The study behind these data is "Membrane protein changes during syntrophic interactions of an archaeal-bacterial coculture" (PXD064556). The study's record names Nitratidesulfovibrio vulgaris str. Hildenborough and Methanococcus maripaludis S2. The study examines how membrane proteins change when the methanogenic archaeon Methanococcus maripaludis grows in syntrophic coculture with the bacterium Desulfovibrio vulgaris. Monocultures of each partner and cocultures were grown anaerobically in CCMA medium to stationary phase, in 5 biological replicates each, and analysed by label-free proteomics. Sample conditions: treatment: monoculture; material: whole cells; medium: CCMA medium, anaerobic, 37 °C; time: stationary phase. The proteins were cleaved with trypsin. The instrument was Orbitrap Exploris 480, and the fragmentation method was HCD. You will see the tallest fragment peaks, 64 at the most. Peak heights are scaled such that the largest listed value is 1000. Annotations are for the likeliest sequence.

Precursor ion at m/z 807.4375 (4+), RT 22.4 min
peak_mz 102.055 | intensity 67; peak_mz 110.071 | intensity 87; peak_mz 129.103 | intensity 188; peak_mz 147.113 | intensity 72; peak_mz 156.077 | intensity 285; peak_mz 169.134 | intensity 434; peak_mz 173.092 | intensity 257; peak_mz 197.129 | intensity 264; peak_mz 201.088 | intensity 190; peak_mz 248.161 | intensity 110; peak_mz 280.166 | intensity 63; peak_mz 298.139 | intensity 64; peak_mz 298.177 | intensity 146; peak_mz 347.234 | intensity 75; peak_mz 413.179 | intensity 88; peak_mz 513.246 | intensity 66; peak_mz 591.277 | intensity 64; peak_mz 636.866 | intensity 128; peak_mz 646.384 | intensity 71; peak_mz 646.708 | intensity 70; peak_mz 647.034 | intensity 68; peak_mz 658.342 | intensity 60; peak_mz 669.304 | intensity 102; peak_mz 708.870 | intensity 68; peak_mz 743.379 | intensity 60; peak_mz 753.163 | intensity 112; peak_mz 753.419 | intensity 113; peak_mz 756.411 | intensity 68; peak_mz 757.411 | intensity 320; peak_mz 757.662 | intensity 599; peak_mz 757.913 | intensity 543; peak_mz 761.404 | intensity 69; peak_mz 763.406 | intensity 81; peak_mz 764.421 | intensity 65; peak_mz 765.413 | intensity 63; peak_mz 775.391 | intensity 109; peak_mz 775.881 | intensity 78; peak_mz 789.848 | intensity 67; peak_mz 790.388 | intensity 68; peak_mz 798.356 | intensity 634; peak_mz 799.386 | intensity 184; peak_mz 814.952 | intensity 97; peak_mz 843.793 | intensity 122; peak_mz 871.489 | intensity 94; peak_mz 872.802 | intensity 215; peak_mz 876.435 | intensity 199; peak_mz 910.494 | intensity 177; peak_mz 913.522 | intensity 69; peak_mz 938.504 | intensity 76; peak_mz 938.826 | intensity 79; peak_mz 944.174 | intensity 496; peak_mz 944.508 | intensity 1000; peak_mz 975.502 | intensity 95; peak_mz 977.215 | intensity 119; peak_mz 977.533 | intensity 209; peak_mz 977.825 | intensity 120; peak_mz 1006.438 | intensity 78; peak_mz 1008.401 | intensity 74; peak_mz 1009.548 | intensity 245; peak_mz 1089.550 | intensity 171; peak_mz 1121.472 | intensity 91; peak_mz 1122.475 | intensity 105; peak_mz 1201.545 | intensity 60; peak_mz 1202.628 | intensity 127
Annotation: 147.113 = y1+ +K, 248.161 = y2+ +T, 347.234 = y3+ +V, 646.384 = y6+ +EGI, 761.404 = y7+ +D, 876.435 = y8+ +D, 975.502 = y9+ +V, 1089.550 = y10+ +N, 1202.628 = y11+ +L, 843.793 = y23+++, 872.802 = y24+++ +S, 910.494 = y25+++ +I, 944.174 = y26+++ +T, 977.215 = y27+++ +V, 1009.548 = y28+++ +P, 757.411 = y28++++, 201.088 = b2+ +AE, 298.139 = b3+ +P, 129.103 = y1-H2O+, 173.092 = a2+, 280.166 = internal-PVT-H2O, 298.177 = internal-PVT, 102.055 = imm E, 110.071 = imm H, 757.662 = y28++++ 13C, 757.913 = y28++++ 13C2, 944.508 = y26+++ 13C
Top candidate: AEPVTISPTTRHEGHAKLVLNVDDEGIVTK
Certainty: 99%
Calculated monoisotopic mass: 3225.6994 Da; Bond coverage: 15 of 29; Protein match: Coenzyme F420 hydrogenase subunit alpha (fruA, Q6LXG9); Residues: 2-31; Precursor neutral mass: 3225.721 Da; Order not fixed by the main ion series: A1-E2, P8-V19, E25-I27